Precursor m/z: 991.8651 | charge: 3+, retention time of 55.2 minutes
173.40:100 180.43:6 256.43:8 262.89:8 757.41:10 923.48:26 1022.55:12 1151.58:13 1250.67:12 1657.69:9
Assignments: 757.41 = b8, 923.48 = y9, 1022.55 = y10, 1151.58 = y11, 1250.67 = y12
First choice: TETAAIGLFPNLDPVAIVEVGDYTGVAIK, 0.60

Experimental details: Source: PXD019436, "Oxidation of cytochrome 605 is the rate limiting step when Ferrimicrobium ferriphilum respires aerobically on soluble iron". Derived from Ferrimicrobium acidiphilum DSM 19497. Sample conditions: run type: fraction series; strain: DSM 19497; material: cells; fraction: basic reverse phase fraction 02. Peptides were produced with trypsin as the protease. Acquisition details: instrument Orbitrap Fusion, fragmentation HCD.